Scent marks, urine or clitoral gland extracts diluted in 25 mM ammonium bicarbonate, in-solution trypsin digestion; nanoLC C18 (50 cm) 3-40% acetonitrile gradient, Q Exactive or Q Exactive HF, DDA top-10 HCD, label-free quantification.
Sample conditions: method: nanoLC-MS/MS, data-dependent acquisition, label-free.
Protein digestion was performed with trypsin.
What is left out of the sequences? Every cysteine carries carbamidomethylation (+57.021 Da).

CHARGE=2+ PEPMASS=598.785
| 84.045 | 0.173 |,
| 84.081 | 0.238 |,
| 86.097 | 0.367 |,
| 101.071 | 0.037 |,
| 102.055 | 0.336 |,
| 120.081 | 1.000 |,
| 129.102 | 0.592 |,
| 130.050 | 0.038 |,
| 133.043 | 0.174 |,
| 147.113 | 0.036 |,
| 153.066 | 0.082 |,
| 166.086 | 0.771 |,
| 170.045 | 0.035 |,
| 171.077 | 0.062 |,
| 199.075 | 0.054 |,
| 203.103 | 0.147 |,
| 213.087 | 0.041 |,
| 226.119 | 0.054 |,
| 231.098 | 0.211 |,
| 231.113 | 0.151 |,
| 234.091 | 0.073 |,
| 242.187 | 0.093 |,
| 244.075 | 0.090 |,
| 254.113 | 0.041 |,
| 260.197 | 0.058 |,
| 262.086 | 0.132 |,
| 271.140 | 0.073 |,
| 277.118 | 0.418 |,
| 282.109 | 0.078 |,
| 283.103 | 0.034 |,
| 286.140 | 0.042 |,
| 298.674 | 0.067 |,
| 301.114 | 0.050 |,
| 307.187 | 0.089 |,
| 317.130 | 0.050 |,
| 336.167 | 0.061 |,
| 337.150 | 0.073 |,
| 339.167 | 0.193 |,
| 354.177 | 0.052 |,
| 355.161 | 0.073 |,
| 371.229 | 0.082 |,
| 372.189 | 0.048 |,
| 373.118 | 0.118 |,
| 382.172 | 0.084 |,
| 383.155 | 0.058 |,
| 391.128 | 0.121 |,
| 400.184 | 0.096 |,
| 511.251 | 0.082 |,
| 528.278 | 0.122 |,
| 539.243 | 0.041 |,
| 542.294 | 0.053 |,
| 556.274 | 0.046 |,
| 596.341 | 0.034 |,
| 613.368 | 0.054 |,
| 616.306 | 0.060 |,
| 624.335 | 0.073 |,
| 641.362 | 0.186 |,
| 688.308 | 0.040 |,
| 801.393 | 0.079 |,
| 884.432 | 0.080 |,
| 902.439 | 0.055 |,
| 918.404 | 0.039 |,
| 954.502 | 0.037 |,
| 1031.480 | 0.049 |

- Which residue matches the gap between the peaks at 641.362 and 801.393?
  gap=160.031; residue=cysteine (C) with carbamidomethylation; residue mass=160.031

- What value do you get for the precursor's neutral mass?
  1195.555 Da, obtained as 2 × (m/z − 1.00728).

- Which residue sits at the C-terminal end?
  Phenylalanine (F)

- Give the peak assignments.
  166.086 [y1 +F], 242.187 [b2 +IK], 371.229 [b3 +E], 542.294 [b5 +NG], 641.362 [b6 +V], 801.393 [b7 +C], 902.439 [b8 +T], 1031.480 [b9 +E], 277.118 [y2-H2O], 624.335 [b6-NH3], 884.432 [b8-H2O], 613.368 [a6], 203.103 [internal TE-CO], 213.087 [internal TE-H2O], 231.098 [internal TE], 234.091 [internal CT-CO], 244.075 [internal CT-H2O], 262.086 [internal CT], 271.140 [internal NGV], 283.103 [internal ENG-H2O], 301.114 [internal ENG], 317.130 [internal GVC], 354.177 [internal KEN-H2O], 372.189 [internal KEN], 373.118 [internal CTE-H2O], 391.128 [internal CTE], 400.184 [internal ENGV], 84.045 [E-H2O immonium], 84.081 [K-NH3 immonium], 86.097 [L/I immonium], 102.055 [E immonium], 120.081 [F immonium], 133.043 [C(cam) immonium]

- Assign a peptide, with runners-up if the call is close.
  1. IKENGVCTEF (0.99)

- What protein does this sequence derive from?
  Alpha-2u globulin (Mup4l4, F7EMS3), residues 77 to 86; the same sequence is also encoded elsewhere (other genes: 2).

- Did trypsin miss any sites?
  Missed cleavages: 1; C-terminal to K2.